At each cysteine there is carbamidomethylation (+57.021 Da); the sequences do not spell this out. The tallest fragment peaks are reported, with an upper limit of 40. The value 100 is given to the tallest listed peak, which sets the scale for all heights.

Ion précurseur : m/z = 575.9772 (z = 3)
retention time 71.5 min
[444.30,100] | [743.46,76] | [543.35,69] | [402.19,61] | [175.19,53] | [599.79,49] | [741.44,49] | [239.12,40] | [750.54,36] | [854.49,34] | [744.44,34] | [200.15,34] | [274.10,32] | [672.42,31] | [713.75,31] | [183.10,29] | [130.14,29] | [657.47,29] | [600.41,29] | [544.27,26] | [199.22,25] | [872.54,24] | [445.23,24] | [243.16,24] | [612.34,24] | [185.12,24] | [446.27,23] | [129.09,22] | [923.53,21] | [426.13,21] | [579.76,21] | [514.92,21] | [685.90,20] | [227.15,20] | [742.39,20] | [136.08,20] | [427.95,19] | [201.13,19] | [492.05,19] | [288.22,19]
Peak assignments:
175.19 → y1 +R
288.22 → y2 +I
444.30 → y4 +GV
543.35 → y5 +V
672.42 → y6 +E
743.46 → y7 +A
872.54 → y8 +E
239.12 → b2 +TH
402.19 → b3 +Y
612.34 → b5 +PL
741.44 → b6 +E
854.49 → b7 +L
427.95 → b7++ or y8-H2O++
136.08 → Y immonium
445.23 → y4 isotope
544.27 → y5 isotope
742.39 → b6 isotope
Sequence: THYPLELEAEVGVIR
Assignment confidence: 99%
Competing matches: none found
Precursor mass error: +0.0 ppm
Matched intensity: 53%
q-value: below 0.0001
Measured neutral mass: 1724.910 Da
Order taken from the database: T1-H2, P4-L5, G12-V13

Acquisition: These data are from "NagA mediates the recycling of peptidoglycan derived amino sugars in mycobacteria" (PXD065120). The specimen is from Mycolicibacterium smegmatis. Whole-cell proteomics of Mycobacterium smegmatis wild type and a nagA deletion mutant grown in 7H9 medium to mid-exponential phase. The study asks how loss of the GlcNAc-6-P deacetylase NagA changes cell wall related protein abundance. Conditions of this sample: material: whole cells; medium: Middlebrook 7H9; time: mid-exponential phase (OD600 0.8); genotype: nagA deletion mutant. Enzymatic digestion was performed using trypsin. Instrument used: Orbitrap Fusion. MS2 resolution: low (0.5 m/z tolerance).